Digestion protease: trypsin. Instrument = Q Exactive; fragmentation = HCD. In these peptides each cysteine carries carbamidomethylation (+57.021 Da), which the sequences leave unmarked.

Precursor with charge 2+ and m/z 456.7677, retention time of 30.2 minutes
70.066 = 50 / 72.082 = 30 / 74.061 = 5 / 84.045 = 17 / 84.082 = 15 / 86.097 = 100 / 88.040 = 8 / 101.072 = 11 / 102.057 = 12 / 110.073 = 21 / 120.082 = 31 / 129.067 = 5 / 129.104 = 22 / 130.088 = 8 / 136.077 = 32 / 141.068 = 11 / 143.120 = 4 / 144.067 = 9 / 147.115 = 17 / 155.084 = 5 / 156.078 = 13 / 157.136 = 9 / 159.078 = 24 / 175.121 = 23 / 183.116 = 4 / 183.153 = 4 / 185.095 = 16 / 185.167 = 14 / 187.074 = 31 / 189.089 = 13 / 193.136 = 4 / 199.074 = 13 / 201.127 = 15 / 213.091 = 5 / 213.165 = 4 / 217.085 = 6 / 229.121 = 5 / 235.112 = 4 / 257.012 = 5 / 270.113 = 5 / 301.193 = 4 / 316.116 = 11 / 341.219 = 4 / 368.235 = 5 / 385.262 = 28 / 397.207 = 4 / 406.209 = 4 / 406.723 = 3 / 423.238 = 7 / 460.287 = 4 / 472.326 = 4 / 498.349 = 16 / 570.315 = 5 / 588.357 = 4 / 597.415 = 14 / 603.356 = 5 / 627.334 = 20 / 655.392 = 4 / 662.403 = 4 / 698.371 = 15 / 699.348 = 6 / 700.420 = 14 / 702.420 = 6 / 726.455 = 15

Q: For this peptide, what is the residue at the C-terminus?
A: Arginine (R).

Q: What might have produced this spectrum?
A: GEEVIPLR (confidence 0.98)

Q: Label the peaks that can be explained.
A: 70.07: P immonium; 72.08: V immonium; 84.05: E-H2O immonium; 86.10: L/I immonium; 102.06: E immonium; 159.08: a2+; 175.12: y1+; 187.07: b2+; 201.13: internal EV-CO; 229.12: internal EV; 316.12: b3+; 368.24: y3-NH3+; 385.26: y3+; 498.35: y4+; 597.42: y5+; 726.46: y6+

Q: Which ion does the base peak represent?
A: Peak m/z 86.097 -> L/I immonium: the immonium ion of leucine or isoleucine.

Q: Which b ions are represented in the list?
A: b2 and b3.